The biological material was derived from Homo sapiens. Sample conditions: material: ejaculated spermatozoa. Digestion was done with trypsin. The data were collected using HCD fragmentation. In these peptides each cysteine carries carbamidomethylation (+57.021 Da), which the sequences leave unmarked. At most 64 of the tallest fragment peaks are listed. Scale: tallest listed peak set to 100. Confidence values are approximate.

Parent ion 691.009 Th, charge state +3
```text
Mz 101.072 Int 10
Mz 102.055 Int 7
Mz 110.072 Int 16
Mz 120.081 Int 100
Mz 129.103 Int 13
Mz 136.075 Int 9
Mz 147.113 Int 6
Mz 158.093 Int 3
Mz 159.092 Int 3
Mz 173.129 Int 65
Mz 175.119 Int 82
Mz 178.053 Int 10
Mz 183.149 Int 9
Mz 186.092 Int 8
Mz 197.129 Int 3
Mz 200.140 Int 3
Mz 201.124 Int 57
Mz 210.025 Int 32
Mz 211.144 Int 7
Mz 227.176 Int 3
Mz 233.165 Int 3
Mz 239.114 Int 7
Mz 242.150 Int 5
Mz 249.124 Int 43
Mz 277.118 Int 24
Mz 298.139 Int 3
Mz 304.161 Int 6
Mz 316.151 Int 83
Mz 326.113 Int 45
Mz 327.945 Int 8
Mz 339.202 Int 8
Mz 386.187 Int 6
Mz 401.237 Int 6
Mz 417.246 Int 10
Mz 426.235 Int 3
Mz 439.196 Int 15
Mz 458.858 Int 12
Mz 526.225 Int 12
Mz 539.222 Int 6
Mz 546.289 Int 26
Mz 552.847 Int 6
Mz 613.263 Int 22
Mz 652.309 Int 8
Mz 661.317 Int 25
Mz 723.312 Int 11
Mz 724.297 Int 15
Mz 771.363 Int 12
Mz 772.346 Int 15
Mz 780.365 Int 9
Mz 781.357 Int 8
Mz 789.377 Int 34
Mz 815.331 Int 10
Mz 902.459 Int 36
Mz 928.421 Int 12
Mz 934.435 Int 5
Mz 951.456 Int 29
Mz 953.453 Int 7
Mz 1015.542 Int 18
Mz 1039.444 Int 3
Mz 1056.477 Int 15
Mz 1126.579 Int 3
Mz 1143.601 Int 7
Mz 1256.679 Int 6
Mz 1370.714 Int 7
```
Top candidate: FEADTHNLQIIQDELER, probability 0.99
Modifications: none
Chemical formula: C89H139N25O32
Monoisotopic mass: 2070.0018 Da
Explained intensity: 49%
Protein: Adenylate kinase 9 (AK9, Q5TCS8)
Ions assigned: 101.072 -> imm(Q) | 102.055 -> imm(E) | 110.072 -> imm(H) | 120.081 -> imm(F) | 158.093 -> y1-NH3 | 175.119 -> y1 | 227.176 -> internal II | 239.114 -> internal TH | 242.150 -> internal LQ | 249.124 -> a2 | 277.118 -> b2 | 304.161 -> y2 | 386.187 -> y6-H2O++ | 417.246 -> y3 | 546.289 -> y4 | 661.317 -> y5 | 771.363 -> y6-H2O | 772.346 -> y6-NH3 | 789.377 -> y6 | 815.331 -> b7 | 902.459 -> y7 | 928.421 -> b8 | 1015.542 -> y8 | 1039.444 -> b9-NH3 | 1056.477 -> b9 | 1126.579 -> y9-NH3 | 1143.601 -> y9 | 1256.679 -> y10